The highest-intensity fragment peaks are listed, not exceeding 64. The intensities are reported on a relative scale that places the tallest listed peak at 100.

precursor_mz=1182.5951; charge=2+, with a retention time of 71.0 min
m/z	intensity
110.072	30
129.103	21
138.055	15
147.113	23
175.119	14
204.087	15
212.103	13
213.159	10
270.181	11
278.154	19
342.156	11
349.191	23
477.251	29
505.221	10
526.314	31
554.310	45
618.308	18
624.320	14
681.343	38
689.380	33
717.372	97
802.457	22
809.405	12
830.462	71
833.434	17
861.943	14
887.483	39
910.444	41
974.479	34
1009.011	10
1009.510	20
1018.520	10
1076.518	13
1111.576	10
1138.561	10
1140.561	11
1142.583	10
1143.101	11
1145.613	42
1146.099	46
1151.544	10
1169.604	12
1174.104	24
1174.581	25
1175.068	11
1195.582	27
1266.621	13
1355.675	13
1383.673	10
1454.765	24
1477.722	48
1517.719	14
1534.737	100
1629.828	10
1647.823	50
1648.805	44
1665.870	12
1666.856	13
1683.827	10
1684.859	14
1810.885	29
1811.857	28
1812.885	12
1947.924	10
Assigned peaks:
* 110.072 = immonium H
* 129.103 = y1-H2O
* 147.113 = y1
* 212.103 = int PN
* 213.159 = b2
* 270.181 = b3
* 278.154 = y2
* 342.156 = int GFH
* 349.191 = y3
* 477.251 = y5
* 505.221 = int GFHY
* 526.314 = a5
* 554.310 = b5
* 624.320 = y6
* 681.343 = y7
* 689.380 = a6
* 717.372 = b6
* 809.405 = y8
* 830.462 = b7
* 833.434 = b16-H2O^2+
* 861.943 = b17-H2O^2+
* 887.483 = b8
* 910.444 = y9
* 974.479 = y19^2+
* 1009.510 = y10
* 1076.518 = y21^2+
* 1138.561 = y11
* 1169.604 = b11
* 1174.104 = precursor-NH3^2+
* 1195.582 = y12
* 1266.621 = y13
* 1355.675 = b13
* 1454.765 = b14
* 1477.722 = y15
* 1517.719 = y16-NH3
* 1534.737 = y16
* 1629.828 = y17-H2O
* 1647.823 = y17
* 1665.870 = b16-H2O
* 1683.827 = b16
* 1810.885 = y18
* 1947.924 = y19
Rank 1: VIGFHYLGPNAGEVTQGFGAAMK (almost certain)
Modified residues: none; Chemical formula: C108H162N28O30S; Calculated monoisotopic mass: 2363.1732 Da; Mass error: +1.0 ppm; Intensity explained: 74%; Bond coverage: 19 of 22; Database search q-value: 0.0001; Source protein: thioredoxin-disulfide reductase (NADPH) (txnrd3, A0A8M1PCD1); Protein positions: 538-560; Stretches of unproven order: V1-I2, P9-N10, G19-A20

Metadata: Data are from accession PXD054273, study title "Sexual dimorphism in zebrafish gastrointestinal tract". Sample: Danio rerio. GI tract homogenized in 1% SDS with sonication; proteins run ~2 cm into 12% SDS-PAGE, in-gel reduction, alkylation and trypsin digestion; peptides extracted with formic acid/acetonitrile; label-free LC-MS/MS on Q Exactive HF. Enzyme: trypsin. Instrument and fragmentation method: Q Exactive HF, HCD.